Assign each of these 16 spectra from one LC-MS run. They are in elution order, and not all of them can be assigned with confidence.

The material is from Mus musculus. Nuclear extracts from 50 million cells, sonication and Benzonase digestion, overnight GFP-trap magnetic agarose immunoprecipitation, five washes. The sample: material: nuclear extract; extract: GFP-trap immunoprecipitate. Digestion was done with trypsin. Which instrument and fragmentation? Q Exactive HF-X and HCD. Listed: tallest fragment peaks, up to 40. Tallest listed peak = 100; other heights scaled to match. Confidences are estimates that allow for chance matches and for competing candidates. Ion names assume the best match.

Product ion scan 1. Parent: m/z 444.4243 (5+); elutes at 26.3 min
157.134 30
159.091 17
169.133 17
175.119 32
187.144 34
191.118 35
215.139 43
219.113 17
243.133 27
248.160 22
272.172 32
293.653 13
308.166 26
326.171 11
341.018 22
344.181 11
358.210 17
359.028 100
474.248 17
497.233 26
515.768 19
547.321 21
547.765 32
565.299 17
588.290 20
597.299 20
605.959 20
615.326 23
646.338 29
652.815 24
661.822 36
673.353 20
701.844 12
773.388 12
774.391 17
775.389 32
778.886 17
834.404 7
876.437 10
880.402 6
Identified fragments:
- 248.16: y2 +TK
- 876.44: y8
- 778.89: y14^2
- 605.96: y16^3 +MQ
- 219.11: b2 +FA
- 701.84: y13-17^2
- 834.40: y15-17^2
- 191.12: a2
Best match: FAALMQHQATDKDQAGKETK
How sure: 90%
Modifications: none
Bonds covered: 5 of 19
Protein match: Lariat debranching enzyme (Dbr1, Q923B1)
Location: 231-250
Species: Mus musculus
Measured neutral mass: 2217.085 Da

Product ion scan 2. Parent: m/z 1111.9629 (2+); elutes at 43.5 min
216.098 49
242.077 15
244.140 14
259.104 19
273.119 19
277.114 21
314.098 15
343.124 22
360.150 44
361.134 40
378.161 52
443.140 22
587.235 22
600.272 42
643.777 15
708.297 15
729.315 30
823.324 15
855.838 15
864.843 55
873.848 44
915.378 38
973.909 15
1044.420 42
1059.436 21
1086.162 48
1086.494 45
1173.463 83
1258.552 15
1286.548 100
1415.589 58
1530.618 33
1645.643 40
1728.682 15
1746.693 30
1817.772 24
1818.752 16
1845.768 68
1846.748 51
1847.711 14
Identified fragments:
- 277.11: y3 +NGS
- 378.16: y4 +T
- 244.14: b2 +RS
- 600.27: b6
- 729.32: b7 +E
- 915.38: b9 +GE
- 1044.42: b10 +E
- 1173.46: b11 +E
- 587.24: b11^2
- 1286.55: b12 +I
- 643.78: b12^2
- 1415.59: b13 +E
- 708.30: b13^2
- 1530.62: b14 +D
- 1645.64: b15 +D
- 823.32: b15^2
- 1746.69: b16 +T
- 873.85: b16^2
- 1845.77: b17 +V
- 973.91: b18^2 +T
- 1059.44: b20^2 +NG
- 259.10: y3-18
- 360.15: y4-18
- 361.13: y4-17
- 1728.68: b16-18
- 864.84: b16-18^2
- 1258.55: a12
- 1817.77: a17
- 216.10: int TN
- 273.12: int TNG
Best match: RSGPSDEGEEEIEDDTVTNGS
How sure: 99%
Modifications: none
Bonds covered: 14 of 20
Protein match: U2 small nuclear ribonucleoprotein A' (Snrpa1, P57784)
Location: 235-255
Species: Mus musculus
Measured neutral mass: 2221.911 Da

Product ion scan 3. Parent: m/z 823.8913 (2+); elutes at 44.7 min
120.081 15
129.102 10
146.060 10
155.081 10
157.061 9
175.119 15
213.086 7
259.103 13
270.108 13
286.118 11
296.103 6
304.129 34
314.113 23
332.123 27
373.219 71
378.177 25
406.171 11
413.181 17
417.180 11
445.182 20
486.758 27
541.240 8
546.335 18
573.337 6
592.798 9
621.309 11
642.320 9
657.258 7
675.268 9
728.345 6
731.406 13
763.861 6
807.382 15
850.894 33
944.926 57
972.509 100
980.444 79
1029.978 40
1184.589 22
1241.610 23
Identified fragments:
- 175.12: y1 +R
- 373.22: y3 +PT
- 573.34: y5 +TV
- 731.41: y7 +GT
- 972.51: y10 +PGS
- 486.76: y10^2
- 1184.59: y12 +PD
- 592.80: y12^2
- 1241.61: y13 +G
- 621.31: y13^2
- 259.10: b4
- 406.17: b5 +F
- 675.27: b8 +GPD
- 445.18: b6-18
- 657.26: b8-18
- 378.18: a5
- 155.08: int GP
- 213.09: int PD
- 270.11: int GPD
- 417.18: int FGPD
- 120.08: immonium F
Best match: SGGGFGPDPGSGTTVPTR
How sure: 90%
Modifications: none
Bonds covered: 8 of 17
Protein match: Sentrin-specific protease 3 (Senp3, Q9EP97)
Location: 42-59
Species: Mus musculus
Measured neutral mass: 1645.768 Da

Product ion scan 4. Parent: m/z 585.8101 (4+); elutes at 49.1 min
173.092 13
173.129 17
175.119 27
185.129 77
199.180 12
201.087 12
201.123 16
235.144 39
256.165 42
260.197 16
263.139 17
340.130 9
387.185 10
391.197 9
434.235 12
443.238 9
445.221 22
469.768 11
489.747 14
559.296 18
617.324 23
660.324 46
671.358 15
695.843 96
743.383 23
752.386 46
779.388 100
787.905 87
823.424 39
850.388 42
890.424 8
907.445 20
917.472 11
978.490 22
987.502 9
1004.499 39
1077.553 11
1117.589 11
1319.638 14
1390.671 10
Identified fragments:
- 175.12: y1 +R
- 434.24: y4 +STA
- 850.39: y8
- 978.49: y9 +K
- 489.75: y9^2
- 1077.55: y10 +V
- 617.32: y12^2 +GV
- 671.36: y19^3
- 201.12: b2 +IS
- 173.13: a2
Best match: ISQGPYKGYIGVVKDATESTAR
How sure: 90%
Modifications: none
Bonds covered: 8 of 21
Protein match: Transcription elongation factor SPT5 (Supt5h, O55201)
Location: 706-727
Species: Mus musculus
Measured neutral mass: 2339.211 Da

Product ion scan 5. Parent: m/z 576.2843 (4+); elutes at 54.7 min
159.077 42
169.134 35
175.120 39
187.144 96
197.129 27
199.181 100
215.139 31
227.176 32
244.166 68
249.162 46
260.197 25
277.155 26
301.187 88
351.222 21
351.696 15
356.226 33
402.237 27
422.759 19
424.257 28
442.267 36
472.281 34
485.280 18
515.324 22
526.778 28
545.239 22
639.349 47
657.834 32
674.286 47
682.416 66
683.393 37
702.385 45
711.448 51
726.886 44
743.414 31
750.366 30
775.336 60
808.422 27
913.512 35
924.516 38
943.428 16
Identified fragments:
- 301.19: y3 +PGK
- 402.24: y4 +T
- 515.32: y5 +L
- 711.45: y7 +PV
- 356.23: y7^2
- 545.24: b4
- 674.29: b5 +E
- 775.34: b6 +T
- 943.43: b8 +PA
- 249.16: y5-18^2
Best match: SRWDETPASQMGGSTPVLTPGK
How sure: 90%
Modifications: none
Bonds covered: 8 of 21
Protein match: Splicing factor 3B subunit 1 (Sf3b1, Q99NB9)
Location: 336-357
Species: Mus musculus
Measured neutral mass: 2301.108 Da

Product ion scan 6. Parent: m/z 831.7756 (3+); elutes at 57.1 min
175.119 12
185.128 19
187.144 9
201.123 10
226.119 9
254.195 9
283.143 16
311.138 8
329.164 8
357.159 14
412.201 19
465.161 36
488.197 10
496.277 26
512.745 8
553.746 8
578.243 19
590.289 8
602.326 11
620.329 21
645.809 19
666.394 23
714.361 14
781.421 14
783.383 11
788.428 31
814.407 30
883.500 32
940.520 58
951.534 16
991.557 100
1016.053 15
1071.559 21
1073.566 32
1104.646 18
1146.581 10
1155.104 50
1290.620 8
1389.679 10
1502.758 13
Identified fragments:
- 666.39: y5
- 781.42: y6 +D
- 991.56: y8 +PL
- 496.28: y8^2
- 1104.65: y9 +L
- 951.53: y16^2
- 1016.05: y17^2 +E
- 1073.57: y18^2 +D
- 1155.10: y19^2 +Y
- 185.13: b2 +AI
- 1290.62: b11
- 645.81: b11^2
- 1389.68: b12 +V
- 1502.76: b13 +L
- 1146.58: y19-17^2
- 201.12: int SI
Best match: AIYDETQGRQQVLPLDSIYRK
How sure: 90%
Modifications: none
Bonds covered: 9 of 20
Protein match: Structural maintenance of chromosomes flexible hinge domain-containing protein 1 (Smchd1, Q6P5D8)
Location: 1763-1783
Species: Mus musculus
Measured neutral mass: 2492.305 Da

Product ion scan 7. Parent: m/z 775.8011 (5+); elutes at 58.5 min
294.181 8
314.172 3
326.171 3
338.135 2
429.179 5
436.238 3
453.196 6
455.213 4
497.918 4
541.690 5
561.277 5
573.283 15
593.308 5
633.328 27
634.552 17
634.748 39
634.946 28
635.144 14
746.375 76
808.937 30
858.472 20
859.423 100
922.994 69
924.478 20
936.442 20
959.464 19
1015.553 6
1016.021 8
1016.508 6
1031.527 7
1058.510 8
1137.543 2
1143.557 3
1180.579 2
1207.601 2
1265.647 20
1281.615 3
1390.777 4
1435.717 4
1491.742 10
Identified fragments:
- 1265.65: y10
- 633.33: y10^2
- 1491.74: y12 +PE
- 746.38: y12^2
- 497.92: y12^3
- 859.42: y14^2 +PE
- 573.28: y14^3
- 959.46: y16^2 +AE
- 1390.78: b13
- 808.94: b15^2 +PE
- 858.47: b16^2 +V
- 922.99: b17^2 +E
- 314.17: int ELA
- 326.17: int PVE
- 429.18: int PVCE
- 453.20: int EPEP
- 455.21: int EPEV
Best match: ALPKPVEKVPVCEPEVELAEPEPEPELEHVREEK
How sure: 60%
Measured neutral mass: 3873.969 Da

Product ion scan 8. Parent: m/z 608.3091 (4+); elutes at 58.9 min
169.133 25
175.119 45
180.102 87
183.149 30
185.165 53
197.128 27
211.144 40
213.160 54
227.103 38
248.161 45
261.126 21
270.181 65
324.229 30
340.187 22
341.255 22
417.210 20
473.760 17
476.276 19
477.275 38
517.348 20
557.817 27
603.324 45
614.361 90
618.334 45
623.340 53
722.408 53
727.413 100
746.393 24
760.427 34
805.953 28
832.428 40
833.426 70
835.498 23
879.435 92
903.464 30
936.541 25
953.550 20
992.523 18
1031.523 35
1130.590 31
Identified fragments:
- 248.16: y2 +TK
- 476.28: y4 +VE
- 623.34: y5 +F
- 722.41: y6 +V
- 835.50: y7 +I
- 936.54: y8 +T
- 261.13: b2 +LM(ox)
- 180.10: y3-18^2
- 197.13: b2-64
Best match: LM(ox)EEIM(ox)SEKENKTIVFVETK
How sure: 90%
Modifications: oxidation on M2 and oxidation on M6
Bonds covered: 7 of 19
Protein match: Probable ATP-dependent RNA helicase DDX5 (Ddx5, Q61656)
Location: 332-351
Species: Mus musculus
Measured neutral mass: 2429.207 Da

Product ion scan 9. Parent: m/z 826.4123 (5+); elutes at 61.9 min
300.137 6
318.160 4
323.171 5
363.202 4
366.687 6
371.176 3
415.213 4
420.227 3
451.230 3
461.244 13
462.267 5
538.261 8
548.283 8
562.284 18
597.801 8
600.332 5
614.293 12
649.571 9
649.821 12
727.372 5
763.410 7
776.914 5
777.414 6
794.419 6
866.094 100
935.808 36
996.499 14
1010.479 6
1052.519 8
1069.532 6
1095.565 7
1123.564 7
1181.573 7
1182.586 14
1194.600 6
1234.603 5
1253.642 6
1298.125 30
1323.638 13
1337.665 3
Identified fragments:
- 649.82: y11^2
- 1069.53: y19^2
- 1298.13: y24^2
- 935.81: y26^3 +PL
- 614.29: b5
- 461.24: b8^2 +PLP
- 1052.52: b9 +M
- 1123.56: b10 +A
- 562.28: b10^2
- 1194.60: b11 +A
- 597.80: b11^2
- 1323.64: b12 +E
- 1095.57: a10
- 300.14: int PMA
- 371.18: int PMAA
Best match: EAYHLPLPMAAEPLPSSSVSGEEARLPHREEAEIAESK
How sure: 60%
Measured neutral mass: 4127.025 Da

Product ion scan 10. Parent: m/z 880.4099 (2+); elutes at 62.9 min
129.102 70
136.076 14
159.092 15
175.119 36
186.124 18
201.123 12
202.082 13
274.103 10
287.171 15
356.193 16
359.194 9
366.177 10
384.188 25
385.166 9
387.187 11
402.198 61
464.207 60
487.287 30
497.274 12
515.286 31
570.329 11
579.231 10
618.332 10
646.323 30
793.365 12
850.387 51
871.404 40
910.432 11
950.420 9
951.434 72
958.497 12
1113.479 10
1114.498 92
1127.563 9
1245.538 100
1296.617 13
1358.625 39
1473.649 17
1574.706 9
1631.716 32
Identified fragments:
- 175.12: y1 +R
- 464.21: y3 +CW
- 579.23: y4 +D
- 793.37: y6 +TL
- 850.39: y7 +G
- 951.43: y8 +T
- 1114.50: y9 +Y
- 1245.54: y10 +M
- 1358.63: y11 +I
- 1473.65: y12 +D
- 1574.71: y13 +T
- 1631.72: y14 +G
- 186.12: b2 +KG
- 287.17: b3 +T
- 402.20: b4 +D
- 515.29: b5 +I
- 646.32: b6 +M
- 910.43: b8 +YT
- 1296.62: b12
- 384.19: b4-18
- 497.27: b5-18
- 950.42: b9-17
- 487.29: a5
- 618.33: a6
- 871.40: precursor-18^2
- 274.10: int GTD
- 387.19: int GTDI
- 136.08: immonium Y
- 159.09: immonium W
Best match: KGTDIMYTGTLDCWR
How sure: 99%
Modifications: none
Bonds covered: 12 of 14
Protein match: ADP/ATP translocase 2 (Slc25a5, P51881)
Location: 245-259
Species: Mus musculus
Measured neutral mass: 1758.805 Da

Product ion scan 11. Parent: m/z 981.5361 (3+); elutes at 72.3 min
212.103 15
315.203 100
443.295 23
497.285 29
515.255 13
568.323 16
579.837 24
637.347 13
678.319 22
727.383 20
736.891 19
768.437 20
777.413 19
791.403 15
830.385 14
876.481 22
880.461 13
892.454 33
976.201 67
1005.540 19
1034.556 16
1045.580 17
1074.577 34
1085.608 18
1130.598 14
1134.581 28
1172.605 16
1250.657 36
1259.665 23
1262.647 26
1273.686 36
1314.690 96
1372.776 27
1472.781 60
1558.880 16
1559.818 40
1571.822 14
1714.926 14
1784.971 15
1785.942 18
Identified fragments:
- 315.20: y3 +PAK
- 443.30: y4 +K
- 1045.58: y9
- 579.84: y10^2 +L
- 1273.69: y11 +D
- 637.35: y11^2
- 1372.78: y12 +V
- 1558.88: y14 +SV
- 777.41: b7
- 876.48: b8 +V
- 1074.58: b10 +PT
- 1784.97: b17
- 1250.66: b23^2
- 1314.69: b24^2 +K
- 727.38: b14-18^2
- 212.10: int PN
Best match: LTGMAFRVPTPNVSVVDLTCRLEKPAK
How sure: 90%
Modifications: none
Bonds covered: 10 of 26
Measured neutral mass: 2941.586 Da

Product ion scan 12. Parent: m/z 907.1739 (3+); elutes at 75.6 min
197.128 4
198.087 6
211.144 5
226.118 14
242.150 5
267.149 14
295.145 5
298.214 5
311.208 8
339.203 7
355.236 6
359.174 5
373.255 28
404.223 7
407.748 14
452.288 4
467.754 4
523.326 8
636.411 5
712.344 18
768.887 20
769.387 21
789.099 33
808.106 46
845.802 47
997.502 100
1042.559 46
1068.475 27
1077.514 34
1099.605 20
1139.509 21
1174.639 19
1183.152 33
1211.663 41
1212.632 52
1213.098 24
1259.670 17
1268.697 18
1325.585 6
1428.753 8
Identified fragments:
- 373.26: y3 +VVR
- 407.75: y7^2
- 1428.75: y13
- 1042.56: y19^2
- 1183.15: y22^2 +PAL
- 1211.66: y23^2 +G
- 808.11: y23^3
- 845.80: y24^3 +L
- 298.21: b3 +ALL
- 355.24: b4 +G
- 452.29: b5 +P
- 523.33: b6 +A
- 636.41: b7 +L
- 1174.64: y22-17^2
- 1259.67: y24-17^2
- 226.12: int GPA
- 339.20: int LGPA
Best match: ALLGPALKDAVLELNASNDRGIDVVR
How sure: 90%
Modifications: none
Bonds covered: 9 of 25
Protein match: Replication factor C subunit 2 (Rfc2, Q9WUK4)
Location: 87-112
Species: Mus musculus
Measured neutral mass: 2718.500 Da

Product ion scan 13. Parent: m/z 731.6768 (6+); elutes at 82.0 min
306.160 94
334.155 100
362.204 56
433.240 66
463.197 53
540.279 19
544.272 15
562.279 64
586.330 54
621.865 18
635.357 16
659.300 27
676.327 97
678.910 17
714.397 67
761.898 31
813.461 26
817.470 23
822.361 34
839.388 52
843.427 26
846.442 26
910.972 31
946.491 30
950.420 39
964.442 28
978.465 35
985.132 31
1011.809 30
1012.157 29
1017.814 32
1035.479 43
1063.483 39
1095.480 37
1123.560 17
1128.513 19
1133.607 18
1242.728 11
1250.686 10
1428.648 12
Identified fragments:
- 362.20: y4
- 433.24: y5 +A
- 562.28: y6 +E
- 676.33: y7 +N
- 839.39: y8 +Y
- 843.43: y15^2
- 334.16: b2 +FW
- 463.20: b3 +E
- 1428.65: b12
- 544.27: y6-18
- 659.30: y7-17
- 822.36: y8-17
- 306.16: a2
Best match: FWEVISDEHGIDPTGTYHGDSDLQLDRISVYYNEATGGK
How sure: 90%
Modifications: none
Bonds covered: 9 of 38
Protein match: Tubulin beta-5 chain (Tubb5, P99024)
Location: 20-58
Species: Mus musculus
Measured neutral mass: 4384.017 Da

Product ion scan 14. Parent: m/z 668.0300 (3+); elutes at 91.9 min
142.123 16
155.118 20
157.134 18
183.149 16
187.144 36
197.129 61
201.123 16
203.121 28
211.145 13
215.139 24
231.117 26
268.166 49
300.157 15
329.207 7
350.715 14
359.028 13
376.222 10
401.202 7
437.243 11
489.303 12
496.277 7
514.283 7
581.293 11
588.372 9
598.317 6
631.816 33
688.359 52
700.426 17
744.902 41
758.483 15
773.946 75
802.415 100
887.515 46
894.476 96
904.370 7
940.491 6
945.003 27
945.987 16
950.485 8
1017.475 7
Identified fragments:
- 700.43: y5
- 350.72: y5^2
- 581.29: y10^2
- 631.82: y11^2 +T
- 688.36: y12^2 +L
- 744.90: y13^2 +I
- 802.42: y14^2 +D
- 894.48: y16^2 +AI
- 945.00: y17^2 +T
- 215.14: b2 +LT
- 514.28: b5 +AID
- 940.49: y8-17
- 197.13: b2-18
- 268.17: b3-18
- 496.28: b5-18
- 187.14: a2
- 300.16: int AID
- 401.20: int TAID
Best match: LTAIDILTTCAADIQRQR
How sure: 90%
Modifications: none
Bonds covered: 8 of 17
Protein match: U5 small nuclear ribonucleoprotein 200 kDa helicase (Snrnp200, Q6P4T2)
Location: 1571-1588
Species: Mus musculus
Measured neutral mass: 2001.068 Da

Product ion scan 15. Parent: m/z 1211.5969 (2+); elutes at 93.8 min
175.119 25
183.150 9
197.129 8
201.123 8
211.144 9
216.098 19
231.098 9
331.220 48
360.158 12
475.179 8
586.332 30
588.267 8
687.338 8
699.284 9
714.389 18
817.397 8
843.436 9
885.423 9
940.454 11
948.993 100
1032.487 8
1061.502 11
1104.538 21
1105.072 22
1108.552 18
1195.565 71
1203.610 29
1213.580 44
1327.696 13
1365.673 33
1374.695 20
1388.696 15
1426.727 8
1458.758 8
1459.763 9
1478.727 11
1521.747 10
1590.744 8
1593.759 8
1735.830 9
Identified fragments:
- 1195.57: y10
- 1365.67: y12 +GI
- 1735.83: y15 +EQL
- 360.16: b3 +LMD
- 588.27: b5 +LD
- 687.34: b6 +V
Best match: LMDLDVEQLGIPEQEYSCVIK
How sure: 90%
Modifications: none
Bonds covered: 5 of 20
Protein match: Proliferating cell nuclear antigen (Pcna, P17918)
Location: 118-138
Species: Mus musculus
Measured neutral mass: 2421.179 Da

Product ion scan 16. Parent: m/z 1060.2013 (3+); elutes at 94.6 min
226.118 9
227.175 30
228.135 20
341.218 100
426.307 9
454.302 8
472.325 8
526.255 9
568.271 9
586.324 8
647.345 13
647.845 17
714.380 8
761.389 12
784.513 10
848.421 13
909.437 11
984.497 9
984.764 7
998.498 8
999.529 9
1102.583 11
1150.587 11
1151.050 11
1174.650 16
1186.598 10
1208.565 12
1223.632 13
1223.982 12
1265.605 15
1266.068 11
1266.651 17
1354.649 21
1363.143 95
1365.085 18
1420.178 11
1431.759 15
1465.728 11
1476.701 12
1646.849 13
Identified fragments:
- 472.33: y4
- 1174.65: y10
- 1431.76: y12 +EQ
- 1363.14: y23^2
- 1476.70: y25^2 +NL
- 227.18: b2 +II
- 341.22: b3 +N
- 454.30: b4 +L
- 1354.65: y23-17^2
- 426.31: a4
- 228.14: int IN
Best match: IINLPVDDFNEMMSKEQFNEAQLALIR
How sure: 90%
Modifications: none
Bonds covered: 6 of 26
Protein match: Nuclear factor erythroid 2-related factor 2 (Nfe2l2, Q60795)
Location: 465-491
Species: Mus musculus
Measured neutral mass: 3177.582 Da